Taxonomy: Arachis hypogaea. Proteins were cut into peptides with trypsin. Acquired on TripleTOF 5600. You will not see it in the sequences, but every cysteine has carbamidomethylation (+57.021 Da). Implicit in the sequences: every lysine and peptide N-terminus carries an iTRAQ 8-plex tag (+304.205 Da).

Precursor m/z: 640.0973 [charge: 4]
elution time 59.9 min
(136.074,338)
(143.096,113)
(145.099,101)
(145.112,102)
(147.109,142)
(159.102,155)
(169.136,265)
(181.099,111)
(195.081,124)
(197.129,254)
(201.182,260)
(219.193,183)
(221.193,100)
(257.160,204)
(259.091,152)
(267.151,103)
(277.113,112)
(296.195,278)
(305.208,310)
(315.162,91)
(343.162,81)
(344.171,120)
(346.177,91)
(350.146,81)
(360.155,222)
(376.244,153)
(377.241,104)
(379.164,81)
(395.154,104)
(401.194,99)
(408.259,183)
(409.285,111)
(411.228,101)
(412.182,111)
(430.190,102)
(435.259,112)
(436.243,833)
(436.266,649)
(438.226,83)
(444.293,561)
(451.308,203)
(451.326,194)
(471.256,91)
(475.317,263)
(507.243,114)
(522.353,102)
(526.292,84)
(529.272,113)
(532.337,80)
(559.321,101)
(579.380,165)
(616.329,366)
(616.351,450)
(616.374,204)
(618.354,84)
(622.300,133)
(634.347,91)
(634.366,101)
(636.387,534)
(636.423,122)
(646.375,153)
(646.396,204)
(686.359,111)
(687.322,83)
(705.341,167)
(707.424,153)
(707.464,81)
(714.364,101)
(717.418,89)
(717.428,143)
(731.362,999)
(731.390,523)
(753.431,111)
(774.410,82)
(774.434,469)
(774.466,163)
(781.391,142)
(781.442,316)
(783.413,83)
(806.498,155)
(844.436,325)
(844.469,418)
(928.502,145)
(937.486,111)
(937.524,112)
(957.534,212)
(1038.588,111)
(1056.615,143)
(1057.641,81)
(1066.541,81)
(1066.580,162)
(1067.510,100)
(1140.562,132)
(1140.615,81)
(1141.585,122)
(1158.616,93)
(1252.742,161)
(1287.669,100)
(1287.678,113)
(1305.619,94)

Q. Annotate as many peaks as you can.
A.
m/z 731.362: y7+
m/z 444.293: y4+
m/z 616.351: y6+
m/z 844.436: y8+
m/z 296.195: internal PVV
m/z 957.534: y9+
m/z 257.160: y2-NH3+
m/z 408.259: a1+
m/z 1252.742: y12+
m/z 928.502: b5+
m/z 1056.615: y10+
m/z 1140.562: b7-H2O+
m/z 1038.588: y10-H2O+
m/z 409.285: internal PVVL
m/z 559.321: y5+
m/z 634.347: b3+
m/z 346.177: internal PTF
m/z 618.354: y12-NH3++
m/z 343.162: internal GDGI

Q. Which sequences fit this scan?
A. MPTFFETFPVVLIDGDGIVR (prob. 99%)

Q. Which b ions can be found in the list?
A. b3 and b5.